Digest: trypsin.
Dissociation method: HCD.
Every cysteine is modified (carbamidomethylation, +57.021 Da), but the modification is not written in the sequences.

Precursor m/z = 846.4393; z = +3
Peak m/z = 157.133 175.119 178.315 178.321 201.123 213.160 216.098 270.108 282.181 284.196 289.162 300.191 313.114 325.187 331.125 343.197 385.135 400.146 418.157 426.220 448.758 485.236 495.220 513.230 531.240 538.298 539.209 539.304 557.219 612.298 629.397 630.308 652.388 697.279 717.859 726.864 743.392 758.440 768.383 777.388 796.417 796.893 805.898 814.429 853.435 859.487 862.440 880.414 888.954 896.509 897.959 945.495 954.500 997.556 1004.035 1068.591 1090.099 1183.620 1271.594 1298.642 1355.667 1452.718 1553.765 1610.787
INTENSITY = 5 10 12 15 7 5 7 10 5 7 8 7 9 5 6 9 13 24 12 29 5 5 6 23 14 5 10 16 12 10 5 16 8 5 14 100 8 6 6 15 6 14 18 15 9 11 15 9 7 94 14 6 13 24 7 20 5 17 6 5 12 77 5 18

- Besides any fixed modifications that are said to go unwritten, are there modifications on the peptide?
  Negative.

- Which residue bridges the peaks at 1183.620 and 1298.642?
  With a residue mass of 115.027, aspartate (D) matches the gap of 115.022.

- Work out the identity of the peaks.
  - 175.119: y1
- 201.123: int. SL
- 213.160: int. LV
- 216.098: int. SQ
- 270.108: int. PGD
- 282.181: int. SLV-H2O
- 284.196: int. VLA
- 289.162: y2
- 300.191: int. SLV
- 313.114: b3-H2O
- 331.125: b3
- 343.197: int. AIGT
- 385.135: int. PGDD
- 400.146: b4-H2O
- 418.157: b4
- 426.220: y3
- 448.758: y7^2
- 513.230: b5-H2O
- 531.240: b5
- 539.304: y4
- 557.219: int. PGDDAT
- 612.298: b6-H2O
- 630.308: b6
- 652.388: y5
- 717.859: y13-H2O^2
- 726.864: y13^2
- 743.392: b7
- 768.383: y14-H2O^2
- 777.388: y14^2
- 796.417: b8-H2O
- 796.893: y15-H2O^2
- 805.898: y15^2
- 814.429: b8
- 853.435: y16-H2O^2
- 862.440: y16^2
- 888.954: y17-H2O^2
- 896.509: y7
- 897.959: y17^2
- 945.495: y18-H2O^2
- 954.500: y18^2
- 997.556: y8
- 1004.035: y19^2
- 1068.591: y9
- 1183.620: y10
- 1298.642: y11
- 1355.667: y12
- 1452.718: y13
- 1553.765: y14
- 1610.787: y15

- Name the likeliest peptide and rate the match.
    DSQSLVLAIGTPGDDATPFLIHNR (99%)

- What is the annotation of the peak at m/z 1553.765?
  mz=1553.765; ion=y14; description=the last 14 residues (TPGDDATPFLIHNR), charge 1+